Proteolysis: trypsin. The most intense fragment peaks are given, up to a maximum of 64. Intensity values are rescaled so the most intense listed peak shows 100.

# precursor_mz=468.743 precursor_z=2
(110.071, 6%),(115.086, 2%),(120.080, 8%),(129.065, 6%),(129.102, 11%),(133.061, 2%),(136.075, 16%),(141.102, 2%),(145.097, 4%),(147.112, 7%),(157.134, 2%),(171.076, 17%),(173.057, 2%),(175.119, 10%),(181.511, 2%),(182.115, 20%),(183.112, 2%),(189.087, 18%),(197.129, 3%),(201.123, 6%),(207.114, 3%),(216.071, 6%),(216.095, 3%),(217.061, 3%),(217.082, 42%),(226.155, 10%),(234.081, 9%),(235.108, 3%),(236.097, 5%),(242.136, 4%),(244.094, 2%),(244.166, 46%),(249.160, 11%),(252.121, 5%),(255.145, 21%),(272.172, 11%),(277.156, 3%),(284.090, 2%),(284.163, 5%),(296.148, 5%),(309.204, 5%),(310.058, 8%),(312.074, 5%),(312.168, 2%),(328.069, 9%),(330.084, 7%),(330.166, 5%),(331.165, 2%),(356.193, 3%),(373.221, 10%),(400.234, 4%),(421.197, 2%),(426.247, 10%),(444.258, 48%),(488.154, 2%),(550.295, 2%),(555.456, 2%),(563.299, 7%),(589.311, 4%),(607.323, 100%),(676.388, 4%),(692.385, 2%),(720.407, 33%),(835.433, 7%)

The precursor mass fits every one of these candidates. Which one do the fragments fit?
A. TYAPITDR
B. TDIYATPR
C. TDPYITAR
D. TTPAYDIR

B (TDIYATPR). Count the b and y ions that match: 2 for A, 9 for B, 4 for C and 2 for D.

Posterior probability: 99%
Peak assignments: 136.075 [immonium Y], 175.119 [y1], 189.087 [a2], 207.114 [internal YA-CO], 217.082 [b2], 235.108 [internal YA], 249.160 [internal IY-CO], 255.145 [y2-NH3], 272.172 [y2], 277.156 [internal IY], 330.166 [b3], 356.193 [y3-NH3], 373.221 [y3], 426.247 [y4-H2O], 444.258 [y4], 589.311 [y5-H2O], 607.323 [y5], 720.407 [y6], 835.433 [y7]